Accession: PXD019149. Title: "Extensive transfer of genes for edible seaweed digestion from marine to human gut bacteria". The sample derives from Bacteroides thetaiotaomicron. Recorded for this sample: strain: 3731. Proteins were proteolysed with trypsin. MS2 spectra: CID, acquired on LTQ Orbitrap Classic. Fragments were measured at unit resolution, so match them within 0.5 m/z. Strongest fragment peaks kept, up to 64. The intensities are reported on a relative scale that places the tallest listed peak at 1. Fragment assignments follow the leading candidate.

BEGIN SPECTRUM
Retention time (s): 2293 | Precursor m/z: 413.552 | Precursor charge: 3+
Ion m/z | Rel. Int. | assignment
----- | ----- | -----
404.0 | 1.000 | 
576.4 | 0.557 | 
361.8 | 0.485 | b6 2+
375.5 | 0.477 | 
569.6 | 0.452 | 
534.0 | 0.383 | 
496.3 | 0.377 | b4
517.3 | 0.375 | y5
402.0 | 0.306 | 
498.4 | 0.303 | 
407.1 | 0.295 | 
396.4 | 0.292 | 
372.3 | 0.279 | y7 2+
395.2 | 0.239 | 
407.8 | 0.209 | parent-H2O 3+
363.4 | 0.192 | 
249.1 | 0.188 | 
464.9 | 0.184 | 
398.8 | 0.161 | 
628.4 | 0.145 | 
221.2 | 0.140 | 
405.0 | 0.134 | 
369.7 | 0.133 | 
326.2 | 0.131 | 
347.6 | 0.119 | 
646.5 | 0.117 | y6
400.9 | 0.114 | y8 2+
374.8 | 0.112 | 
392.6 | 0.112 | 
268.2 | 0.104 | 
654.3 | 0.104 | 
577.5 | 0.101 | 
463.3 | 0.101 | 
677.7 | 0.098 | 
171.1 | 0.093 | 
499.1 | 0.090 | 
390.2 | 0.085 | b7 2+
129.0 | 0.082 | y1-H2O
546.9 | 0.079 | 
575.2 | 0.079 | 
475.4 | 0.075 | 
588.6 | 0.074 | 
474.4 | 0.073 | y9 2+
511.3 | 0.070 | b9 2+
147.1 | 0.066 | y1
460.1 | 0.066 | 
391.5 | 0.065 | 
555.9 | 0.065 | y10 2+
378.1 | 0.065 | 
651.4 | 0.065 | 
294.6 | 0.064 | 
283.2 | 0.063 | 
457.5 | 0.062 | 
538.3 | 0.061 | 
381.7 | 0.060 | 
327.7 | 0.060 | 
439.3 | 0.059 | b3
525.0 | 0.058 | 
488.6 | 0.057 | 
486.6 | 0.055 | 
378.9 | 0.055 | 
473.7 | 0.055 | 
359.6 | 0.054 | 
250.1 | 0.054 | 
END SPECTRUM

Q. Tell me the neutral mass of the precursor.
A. That works out to 1237.634 Da: (m/z − 1.00728) × 3.

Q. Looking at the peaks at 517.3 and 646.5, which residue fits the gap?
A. The peaks are 129.2 apart, matching glutamate (E) with residue mass 129.0.

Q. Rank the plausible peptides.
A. {"KYFGPEGELAK": 0.99}

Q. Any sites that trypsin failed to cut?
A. Missed cleavage count: 1; located after K1.

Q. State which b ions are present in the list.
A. b3, b4, b6, b7 and b9.